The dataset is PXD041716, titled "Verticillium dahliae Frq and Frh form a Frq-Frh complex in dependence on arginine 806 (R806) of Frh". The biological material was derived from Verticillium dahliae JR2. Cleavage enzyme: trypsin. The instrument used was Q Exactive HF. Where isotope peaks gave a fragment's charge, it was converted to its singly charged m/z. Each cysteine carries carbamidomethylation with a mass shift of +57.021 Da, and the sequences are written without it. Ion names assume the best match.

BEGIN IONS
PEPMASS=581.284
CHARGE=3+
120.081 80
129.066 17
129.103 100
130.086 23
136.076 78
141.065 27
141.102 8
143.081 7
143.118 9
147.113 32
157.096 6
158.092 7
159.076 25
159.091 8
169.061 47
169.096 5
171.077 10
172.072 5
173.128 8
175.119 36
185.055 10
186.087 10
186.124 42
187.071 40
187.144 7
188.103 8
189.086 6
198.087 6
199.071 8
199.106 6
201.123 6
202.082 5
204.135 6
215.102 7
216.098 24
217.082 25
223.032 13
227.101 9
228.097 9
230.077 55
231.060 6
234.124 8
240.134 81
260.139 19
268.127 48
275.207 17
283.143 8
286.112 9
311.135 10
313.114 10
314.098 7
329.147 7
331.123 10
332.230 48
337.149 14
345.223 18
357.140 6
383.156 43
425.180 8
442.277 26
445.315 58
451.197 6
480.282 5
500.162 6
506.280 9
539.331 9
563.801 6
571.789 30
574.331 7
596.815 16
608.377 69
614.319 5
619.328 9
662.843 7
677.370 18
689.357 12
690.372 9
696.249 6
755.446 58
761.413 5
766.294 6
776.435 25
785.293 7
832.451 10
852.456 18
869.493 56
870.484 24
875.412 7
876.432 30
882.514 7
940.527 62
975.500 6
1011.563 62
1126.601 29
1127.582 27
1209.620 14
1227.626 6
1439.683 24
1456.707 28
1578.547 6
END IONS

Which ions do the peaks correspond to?
m/z 120.081: imm F
m/z 129.103: y1-H2O
m/z 130.086: y1-NH3
m/z 136.076: imm Y
m/z 143.081: internal AA
m/z 147.113: y1
m/z 157.096: internal GV
m/z 158.092: internal AN-CO
m/z 159.076: a2
m/z 169.061: b2-H2O
m/z 186.087: internal AN
m/z 186.124: internal GK
m/z 187.071: b2
m/z 188.103: internal NT-CO
m/z 189.086: internal TD-CO
m/z 198.087: internal NT-H2O
m/z 199.071: internal TD-H2O
m/z 202.082: internal DN-CO
m/z 215.102: internal VD
m/z 216.098: internal NT
m/z 217.082: internal TD
m/z 230.077: internal DN
m/z 268.127: b3-H2O
m/z 275.207: y2
m/z 313.114: internal DNT-H2O
m/z 329.147: internal VDN
m/z 331.123: internal DNT
m/z 332.230: y3
m/z 383.156: b4-H2O
m/z 425.180: internal NFY
m/z 445.315: y4
m/z 506.280: y9 2+
m/z 563.801: y10 2+
m/z 608.377: y5
m/z 614.319: y11 2+
m/z 662.843: y12-NH3 2+
m/z 755.446: y6
m/z 785.293: b8-NH3
m/z 852.456: y7-NH3
m/z 869.493: y7
m/z 940.527: y8
m/z 1011.563: y9
m/z 1126.601: y10
m/z 1209.620: y11-H2O
m/z 1227.626: y11
m/z 1439.683: y13-NH3
m/z 1456.707: y13

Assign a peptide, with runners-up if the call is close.
EGVDNTDAANFYLGKK (99%)

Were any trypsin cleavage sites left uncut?
1 left uncut: after K15.

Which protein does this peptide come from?
60S ribosomal protein L33-A (BJF96_g4705, A0AA45ALP8), residues 35 to 50; it is shared, with other genes numbering 1.

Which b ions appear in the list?
b2.

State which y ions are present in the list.
y1, y2, y3, y4, y5, y6, y7, y8, y9, y10, y11 and y13.